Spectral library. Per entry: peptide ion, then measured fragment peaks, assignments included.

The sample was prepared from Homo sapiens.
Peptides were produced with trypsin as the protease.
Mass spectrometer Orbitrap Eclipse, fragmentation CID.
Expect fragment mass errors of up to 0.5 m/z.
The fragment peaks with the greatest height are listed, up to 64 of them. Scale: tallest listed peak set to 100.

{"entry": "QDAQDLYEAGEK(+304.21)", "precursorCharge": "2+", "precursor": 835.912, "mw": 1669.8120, "mz_values": [447.97,451.33,472.08,540.29,541.24,553.61,558.43,580.43,583.44,609.53,636.34,637.39,641.80,654.32,655.07,657.82,667.64,668.38,671.51,687.92,689.10,701.81,708.45,731.16,739.58,741.30,742.41,766.87,770.42,771.83,773.36,785.77,789.65,794.03,794.69,796.08,797.50,801.75,803.72,806.29,808.64,809.38,810.10,813.02,815.36,816.56,818.04,819.44,828.38,945.35,946.40,955.26,963.43,1000.59,1017.63,1034.51,1046.92,1113.76,1114.50,1202.69,1220.55,1228.76,1349.47,1427.80], "intensity_values": [7,23,9,12,40,7,11,7,6,6,6,89,6,32,5,13,17,18,12,7,6,8,72,7,7,9,6,7,12,10,7,17,9,13,6,7,12,20,12,11,12,7,7,19,26,14,68,30,6,10,10,6,16,100,14,19,6,15,11,6,11,8,8,8], "ion": ["","y1","","b5-18","b5-17","","","y2","","","","y3","","b6-17","","","","","","","","","y4","","","","","","","y11^2","","","","","","","","","","","","","","","","","","y5-18","","b8-18","b8-17","","b8","y6","","b9","","y7","","","b11","y8","","y10"]}
Posterior probability: 0.99

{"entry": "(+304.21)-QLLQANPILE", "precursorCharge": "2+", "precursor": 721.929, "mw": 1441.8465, "mz_values": [261.22,324.26,388.15,394.31,429.78,433.35,442.60,444.76,451.39,453.33,471.31,486.85,501.25,535.40,546.45,548.37,552.55,569.46,575.04,577.86,583.45,585.42,591.92,613.47,629.00,629.85,631.10,637.46,639.88,645.72,647.73,648.49,656.27,657.11,658.37,659.46,661.32,662.43,666.89,679.89,680.57,686.31,704.15,705.32,760.95,775.54,784.43,787.52,794.53,831.51,832.54,843.84,850.87,858.59,881.38,888.59,897.53,942.42,943.04,943.74,972.64,973.55,1001.72,1182.78], "intensity_values": [6,7,4,5,3,3,3,9,5,4,31,12,6,32,3,5,3,5,3,15,9,6,98,3,12,7,4,3,6,3,3,100,7,3,4,9,3,4,4,4,3,7,3,3,4,4,5,6,8,6,3,5,3,14,5,4,3,2,32,4,77,6,5,12], "ion": ["y2","","","","","b1","","","","y4-18","y4","","","","b2","","","","","","","y5","","","","","","","","","","","","","","b3","","","","","","","","","","","y7","b4","","","","","","b5","","","y8","","","","b6","b6 13C","","b8"]}
Posterior probability: 0.98

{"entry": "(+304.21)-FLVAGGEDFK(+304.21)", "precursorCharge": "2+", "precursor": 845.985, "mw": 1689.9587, "mz_values": [305.21,388.39,424.29,451.32,452.30,532.43,537.36,565.38,566.30,597.58,598.41,599.28,636.56,663.46,664.46,665.28,694.05,695.29,713.52,730.02,734.57,735.53,736.47,791.30,792.47,795.26,796.05,813.98,814.90,818.65,823.12,828.04,834.23,899.54,956.52,957.52,978.59,1027.60,1028.55,1075.63,1093.72,1126.69,1127.65,1239.73,1240.67,1241.61,1386.88,1458.92,1459.83,1461.86,1511.93,1512.83,1513.80,1515.04,1515.89,1516.81,1529.92,1530.90,1531.91,1532.91,1533.91,1534.96,1536.02,1536.95], "intensity_values": [5,4,17,25,52,3,7,65,6,3,89,4,13,6,87,7,4,4,15,4,3,61,4,3,15,4,30,12,4,3,7,5,4,17,78,5,19,100,11,4,95,54,5,55,30,4,12,10,10,19,3,8,3,4,7,3,50,87,34,43,59,36,18,11], "ion": ["","","a1","y1","b1","","a2","b2","b2 13C","","y2","y2 13C","a3","","b3","b3 13C","","","y3","","","b4","b4 13C","","b5","","","","","","","","","y5","y6","y6 13C","b7","y7","y7 13C","b8-18","b8","y8","y8 13C","y9","","","","","","","","","","","","","","","","","","","",""]}
Posterior probability: 0.99